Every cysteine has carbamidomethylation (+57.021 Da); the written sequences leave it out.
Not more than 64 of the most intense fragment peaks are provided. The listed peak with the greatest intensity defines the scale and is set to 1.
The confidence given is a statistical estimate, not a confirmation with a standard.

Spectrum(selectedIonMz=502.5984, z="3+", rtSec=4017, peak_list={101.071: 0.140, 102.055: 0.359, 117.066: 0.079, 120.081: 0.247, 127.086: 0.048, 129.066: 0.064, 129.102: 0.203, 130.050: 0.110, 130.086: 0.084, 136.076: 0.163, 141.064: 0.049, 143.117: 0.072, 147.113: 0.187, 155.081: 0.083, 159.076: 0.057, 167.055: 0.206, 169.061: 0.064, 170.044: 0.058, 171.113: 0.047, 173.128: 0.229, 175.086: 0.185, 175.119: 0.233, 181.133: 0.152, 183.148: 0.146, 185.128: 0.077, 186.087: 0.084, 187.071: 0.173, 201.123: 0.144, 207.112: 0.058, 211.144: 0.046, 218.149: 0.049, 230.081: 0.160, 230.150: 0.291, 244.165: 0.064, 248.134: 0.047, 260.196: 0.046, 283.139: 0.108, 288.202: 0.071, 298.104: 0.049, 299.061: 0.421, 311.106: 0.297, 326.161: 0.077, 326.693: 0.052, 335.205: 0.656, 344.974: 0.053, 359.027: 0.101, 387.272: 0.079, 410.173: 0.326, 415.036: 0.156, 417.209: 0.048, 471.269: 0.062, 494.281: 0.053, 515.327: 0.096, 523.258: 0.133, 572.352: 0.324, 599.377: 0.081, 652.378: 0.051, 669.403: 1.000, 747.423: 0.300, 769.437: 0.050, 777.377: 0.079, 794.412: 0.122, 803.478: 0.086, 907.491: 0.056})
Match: YM(ox)VIQGEPGQVLR (0.99)
Modified residues: oxidation on M2
Molecular formula: C66H108N18O20S
Calculated mass: 1504.7708 Da
Mass error: +1.7 ppm
Intensity explained: 43%
Backbone bonds with an ion: 9 of 12
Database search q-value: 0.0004
Observed mass: 1504.773 Da
What each peak is: 101.07 Imm-Q | 102.06 Imm-E | 136.08 Imm-Y | 175.12 y1 | 283.14 internal PGQ | 288.20 y2 | 311.11 b2 | 326.69 y6-NH3²⁺ | 335.21 y6²⁺ | 387.27 y3 | 410.17 b3 | 515.33 y4 | 523.26 b4 | 572.35 y5 | 652.38 y6-NH3 | 669.40 y6

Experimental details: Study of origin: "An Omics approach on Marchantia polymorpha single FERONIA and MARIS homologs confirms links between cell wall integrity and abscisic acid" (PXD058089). Origin (species): Marchantia polymorpha. Sample details: run type: fraction series; material: thallus with rhizoids; pooled conditions: Tak-1, Tak-2, Mpfer-1, Mpmri-1; extract: strong cation exchange fractionation; fraction: SCX fraction 6. The proteins were cleaved with trypsin. Tandem mass spectra were obtained on Q Exactive Plus by means of HCD fragmentation.